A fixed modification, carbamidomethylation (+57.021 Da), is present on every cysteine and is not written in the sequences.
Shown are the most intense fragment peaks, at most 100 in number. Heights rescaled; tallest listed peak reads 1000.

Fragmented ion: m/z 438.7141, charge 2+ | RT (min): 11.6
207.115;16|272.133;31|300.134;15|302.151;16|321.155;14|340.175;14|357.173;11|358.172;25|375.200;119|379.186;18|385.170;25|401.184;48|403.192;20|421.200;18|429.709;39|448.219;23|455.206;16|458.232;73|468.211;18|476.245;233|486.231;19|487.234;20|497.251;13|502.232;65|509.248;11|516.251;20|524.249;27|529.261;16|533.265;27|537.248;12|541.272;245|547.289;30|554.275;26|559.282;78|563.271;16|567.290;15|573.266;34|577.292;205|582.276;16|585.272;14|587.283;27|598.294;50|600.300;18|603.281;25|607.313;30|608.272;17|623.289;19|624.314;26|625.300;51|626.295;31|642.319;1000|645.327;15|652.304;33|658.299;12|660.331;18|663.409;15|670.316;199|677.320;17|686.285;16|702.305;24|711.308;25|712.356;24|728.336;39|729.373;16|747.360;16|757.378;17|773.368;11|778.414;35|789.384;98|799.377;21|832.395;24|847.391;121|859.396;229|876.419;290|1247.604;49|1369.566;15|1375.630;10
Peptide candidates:
- ERDTAER (fairly high)
Monoisotopic mass: 875.4097 Da
Matched intensity: 22%
Backbone bonds with an ion: 5 of 6
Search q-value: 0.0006
Source protein: Protein bassoon (Bsn, O88737)
Location: 3479-3485
Precursor neutral mass: 875.414 Da
Fragment matches: 375.20 y3; 476.25 y4; 747.36 y6; 401.18 b3; 502.23 b4; 573.27 b5; 702.31 b6; 358.17 y3-NH3; 458.23 y4-H2O; 729.37 y6-H2O; 429.71 prec-H2O 2+; 876.42 prec

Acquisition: Sampled organism(s): Mus musculus. The sample: extract: BONCAT-labelled protein enrichment (DBCO beads). Proteolysis: trypsin. The data come from timsTOF Pro.